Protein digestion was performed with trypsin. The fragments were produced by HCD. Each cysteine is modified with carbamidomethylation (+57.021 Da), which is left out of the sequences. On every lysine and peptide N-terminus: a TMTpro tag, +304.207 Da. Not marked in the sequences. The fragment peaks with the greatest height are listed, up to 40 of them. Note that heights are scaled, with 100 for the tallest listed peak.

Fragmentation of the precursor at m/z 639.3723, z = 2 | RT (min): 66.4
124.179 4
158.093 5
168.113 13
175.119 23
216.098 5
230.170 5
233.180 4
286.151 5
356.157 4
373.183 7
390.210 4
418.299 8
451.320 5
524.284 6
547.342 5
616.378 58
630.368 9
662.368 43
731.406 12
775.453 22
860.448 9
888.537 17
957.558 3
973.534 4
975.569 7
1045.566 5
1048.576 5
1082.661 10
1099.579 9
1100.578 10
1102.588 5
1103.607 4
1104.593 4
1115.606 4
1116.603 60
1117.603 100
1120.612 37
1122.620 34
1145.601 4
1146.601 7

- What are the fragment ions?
  y1 +R at 175.119, y3 +SQ at 390.210, y5 +LL at 616.378, y6 +D at 731.406, y7 +E at 860.448, b1 +L at 418.299, b2 +E at 547.342, b3 +D at 662.368, b4 +L at 775.453, b5 +L at 888.537, b6 +S at 975.569, y1-NH3 at 158.093, y2-NH3 at 286.151, y3-NH3 at 373.183, b6-H2O at 957.558, prec-H2O++ at 630.368, internal-SQ at 216.098

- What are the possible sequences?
  1) LEDLLSQR: high

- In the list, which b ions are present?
  b1, b2, b3, b4, b5 and b6.

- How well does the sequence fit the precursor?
  theoretical_mz=639.3729; error=-0.9 ppm.